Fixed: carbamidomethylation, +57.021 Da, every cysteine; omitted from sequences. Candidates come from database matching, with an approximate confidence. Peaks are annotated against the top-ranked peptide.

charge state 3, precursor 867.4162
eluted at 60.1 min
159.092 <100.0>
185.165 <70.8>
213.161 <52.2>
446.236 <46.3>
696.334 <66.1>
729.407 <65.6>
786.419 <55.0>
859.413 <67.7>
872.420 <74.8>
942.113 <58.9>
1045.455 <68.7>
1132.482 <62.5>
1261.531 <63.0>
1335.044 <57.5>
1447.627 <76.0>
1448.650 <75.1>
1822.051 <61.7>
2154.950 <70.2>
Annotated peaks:
mz,ion
446.236,y4
696.334,y6
1045.455,y9
1132.482,y10
1261.531,y11
1447.627,y12
213.161,b2
729.407,b7
185.165,a2
159.092,immonium W
Best match: VLISSQTPNNVWESGEYSYSPSR
Confidence: 90%
Mods: none; Chemical formula: C114H170N30O40; Explained intensity: 56%; Bonds covered: 8 of 22; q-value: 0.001; Measured neutral mass: 2599.227 Da

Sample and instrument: Organisms in this study: Lathyrus oleraceus and Aspergillus oryzae RIB40. The study asks how spore inoculum size affects solid-state fermentation of whole yellow pea by Aspergillus oryzae, grown for 7 days. Aqueous extracts of colonized peas from different inoculum sizes were compared by secretome proteomics, alongside enzyme assays, colonization, biomass loss and sporulation. Sample details: material: aqueous extract of colonized pea; time: 7 days; medium: whole yellow pea (solid-state fermentation). enzyme=trypsin. Analysis was carried out on Orbitrap Exploris 480.